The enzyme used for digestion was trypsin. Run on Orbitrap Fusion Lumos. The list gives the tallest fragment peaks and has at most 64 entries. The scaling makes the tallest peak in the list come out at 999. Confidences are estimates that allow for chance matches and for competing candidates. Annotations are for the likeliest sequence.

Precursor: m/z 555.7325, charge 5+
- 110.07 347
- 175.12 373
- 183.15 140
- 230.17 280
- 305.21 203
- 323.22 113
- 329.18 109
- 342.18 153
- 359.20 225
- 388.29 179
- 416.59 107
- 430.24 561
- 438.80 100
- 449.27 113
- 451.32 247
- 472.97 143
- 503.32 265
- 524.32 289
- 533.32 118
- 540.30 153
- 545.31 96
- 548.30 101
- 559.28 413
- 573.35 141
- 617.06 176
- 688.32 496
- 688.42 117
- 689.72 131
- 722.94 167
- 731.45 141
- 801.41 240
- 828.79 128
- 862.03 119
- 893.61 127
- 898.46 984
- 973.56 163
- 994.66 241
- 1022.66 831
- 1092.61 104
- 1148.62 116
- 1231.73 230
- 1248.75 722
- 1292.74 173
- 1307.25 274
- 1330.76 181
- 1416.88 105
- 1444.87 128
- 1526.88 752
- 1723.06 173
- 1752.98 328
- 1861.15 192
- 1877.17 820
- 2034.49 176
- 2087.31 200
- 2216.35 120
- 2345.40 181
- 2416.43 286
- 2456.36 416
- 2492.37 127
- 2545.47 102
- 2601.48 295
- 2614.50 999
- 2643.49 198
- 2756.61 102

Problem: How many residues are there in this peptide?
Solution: The peptide is 16 residues long.

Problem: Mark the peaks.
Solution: 175.12 (y1 +R), 359.20 (y3 +PS), 430.24 (y4 +A), 559.28 (y5 +E), 688.32 (y6 +E), 801.41 (y7 +L), 898.46 (y8 +P), 1330.76 (y9 +K[TMTpro]), 1526.88 (y11 +PV), 1752.98 (y13 +PE), 893.61 (b2 +[TMTpro]-RK[TMTpro]), 1022.66 (b3 +E), 1248.75 (b5 +PE), 449.27 (b6³⁺ +P), 1444.87 (b7 +V), 722.94 (b7²⁺), 1877.17 (b8 +K[TMTpro]), 2087.31 (b10 +PL), 2216.35 (b11 +E), 2345.40 (b12 +E), 2416.43 (b13 +A), 342.18 (y3-NH3), 438.80 (b2-NH3²⁺), 503.32 (b3-NH3²⁺), 1231.73 (b5-NH3), 994.66 (a3), 1416.88 (a7), 305.21 (tag ion)

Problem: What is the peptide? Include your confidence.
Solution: [TMTpro]-RK[TMTpro]EPEPVK[TMTpro]PLEEAPSR - near certain